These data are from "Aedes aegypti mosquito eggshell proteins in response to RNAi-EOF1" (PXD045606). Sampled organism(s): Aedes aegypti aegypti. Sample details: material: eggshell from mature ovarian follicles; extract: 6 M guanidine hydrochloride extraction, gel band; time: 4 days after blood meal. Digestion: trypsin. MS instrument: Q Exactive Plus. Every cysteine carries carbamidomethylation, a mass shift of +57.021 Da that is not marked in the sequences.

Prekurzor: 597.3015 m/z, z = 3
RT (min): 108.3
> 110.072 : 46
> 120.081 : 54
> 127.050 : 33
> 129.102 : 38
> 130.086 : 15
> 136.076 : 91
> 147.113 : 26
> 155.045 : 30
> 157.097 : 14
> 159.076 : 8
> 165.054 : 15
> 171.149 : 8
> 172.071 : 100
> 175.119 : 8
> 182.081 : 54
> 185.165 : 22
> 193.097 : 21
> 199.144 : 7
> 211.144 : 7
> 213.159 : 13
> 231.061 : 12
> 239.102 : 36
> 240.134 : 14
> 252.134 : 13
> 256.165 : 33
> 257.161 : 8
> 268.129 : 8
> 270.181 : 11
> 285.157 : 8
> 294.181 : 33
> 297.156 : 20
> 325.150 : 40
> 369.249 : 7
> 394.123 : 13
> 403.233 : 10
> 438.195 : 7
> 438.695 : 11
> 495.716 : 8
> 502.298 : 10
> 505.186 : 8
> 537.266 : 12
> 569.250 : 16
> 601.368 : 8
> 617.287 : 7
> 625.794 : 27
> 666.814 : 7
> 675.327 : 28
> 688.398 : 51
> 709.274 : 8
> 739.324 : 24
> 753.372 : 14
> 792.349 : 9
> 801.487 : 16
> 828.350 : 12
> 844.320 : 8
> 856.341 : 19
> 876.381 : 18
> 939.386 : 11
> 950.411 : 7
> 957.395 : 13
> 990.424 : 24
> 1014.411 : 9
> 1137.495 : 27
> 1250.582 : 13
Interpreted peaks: 147.113 y1, 294.181 y2, 537.266 y4, 739.324 y6, 876.381 y7, 438.695 y7²⁺, 990.424 y8, 495.716 y8²⁺, 1137.495 y9, 569.250 y9²⁺, 1250.582 y10, 625.794 y10²⁺, 675.327 y11²⁺, 753.372 y13²⁺, 172.071 b2, 285.157 b3, 129.102 y1-H2O, 130.086 y1-NH3, 666.814 y11-NH3²⁺, 155.045 b2-NH3, 268.129 b3-NH3, 325.150 b4-NH3, 257.161 a3, 157.097 int. GV, 171.149 int. VV-CO, 185.165 int. VL-CO, 199.144 int. VV, 213.159 int. VL, 256.165 int. GVV, 270.181 int. LGV, 369.249 int. LGVV, 110.072 imm H, 120.081 imm F
Top hit: GNLGVVLFNHSDNEFK 99%
Mods: none | Chemical formula: C80H120N22O25 | Mass error: +1.8 ppm | Bonds covered: 11 of 15 | Observed mass: 1788.883 Da